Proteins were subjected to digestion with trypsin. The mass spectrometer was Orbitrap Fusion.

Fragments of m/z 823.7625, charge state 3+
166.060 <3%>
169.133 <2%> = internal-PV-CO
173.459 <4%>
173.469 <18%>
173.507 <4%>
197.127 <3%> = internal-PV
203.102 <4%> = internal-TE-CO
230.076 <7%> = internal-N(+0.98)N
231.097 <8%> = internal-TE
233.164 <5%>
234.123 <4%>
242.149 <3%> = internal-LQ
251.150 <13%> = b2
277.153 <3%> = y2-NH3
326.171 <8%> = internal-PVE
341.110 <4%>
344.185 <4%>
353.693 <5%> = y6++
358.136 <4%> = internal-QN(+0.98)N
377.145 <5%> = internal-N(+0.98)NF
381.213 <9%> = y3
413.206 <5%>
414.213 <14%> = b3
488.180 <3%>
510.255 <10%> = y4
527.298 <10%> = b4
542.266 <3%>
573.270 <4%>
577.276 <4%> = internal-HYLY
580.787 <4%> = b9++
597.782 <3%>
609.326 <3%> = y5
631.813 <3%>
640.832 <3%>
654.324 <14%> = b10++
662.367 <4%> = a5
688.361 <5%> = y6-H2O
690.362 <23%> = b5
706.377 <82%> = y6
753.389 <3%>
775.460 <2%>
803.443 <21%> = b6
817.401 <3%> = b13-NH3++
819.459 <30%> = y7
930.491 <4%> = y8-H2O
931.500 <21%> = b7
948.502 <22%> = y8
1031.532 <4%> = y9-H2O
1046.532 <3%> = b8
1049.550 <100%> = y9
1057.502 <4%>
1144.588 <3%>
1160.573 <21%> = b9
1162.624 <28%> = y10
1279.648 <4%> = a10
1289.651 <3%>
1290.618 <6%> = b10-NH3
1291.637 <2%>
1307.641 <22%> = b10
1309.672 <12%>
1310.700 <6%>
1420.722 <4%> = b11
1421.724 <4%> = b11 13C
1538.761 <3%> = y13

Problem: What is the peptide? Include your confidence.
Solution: {"IHYLYLQN(+0.98)NFITELPVESFK": "95%"}